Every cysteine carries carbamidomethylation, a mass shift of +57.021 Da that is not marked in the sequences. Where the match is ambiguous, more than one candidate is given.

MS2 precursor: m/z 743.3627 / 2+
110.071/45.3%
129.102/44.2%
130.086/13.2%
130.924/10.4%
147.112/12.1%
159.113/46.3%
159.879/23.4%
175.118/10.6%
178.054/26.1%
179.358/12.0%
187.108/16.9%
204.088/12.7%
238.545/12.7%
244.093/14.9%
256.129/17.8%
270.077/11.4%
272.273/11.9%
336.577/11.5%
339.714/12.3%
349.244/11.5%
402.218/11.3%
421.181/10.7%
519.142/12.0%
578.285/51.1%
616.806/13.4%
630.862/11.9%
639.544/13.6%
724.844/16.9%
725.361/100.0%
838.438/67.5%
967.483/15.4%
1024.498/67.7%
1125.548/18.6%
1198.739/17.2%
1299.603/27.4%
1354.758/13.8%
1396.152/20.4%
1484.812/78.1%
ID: VSSSTGEIFTTSNR
Confidence: 0.99
PTMs: none | Theoretical neutral mass: 1484.7107 Da | Mass error: +0.1 ppm | Explained intensity: 47% | Protein: Protocadherin-9 (PCDH9, Q9HC56) | Residues: 78-91 | Organism: Homo sapiens | Neutral mass: 1484.711 Da
Peak identities: 725.36: y6 | 1024.50: y9 | 838.44: y7 | 578.29: y5 | 159.11: a2 | 1299.60: y12 | 1125.55: y10 | 256.13: b3-H2O | 187.11: b2 | 967.48: y8 | 175.12: y1

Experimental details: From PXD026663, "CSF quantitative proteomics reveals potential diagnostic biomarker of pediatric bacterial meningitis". The sample originates from Homo sapiens. Recorded for this sample: material: cerebrospinal fluid. Proteins were cut into peptides with trypsin. Spectrometer: Q Exactive. Multiply charged fragments may be listed at their singly charged m/z, since the data were charge-deconvoluted.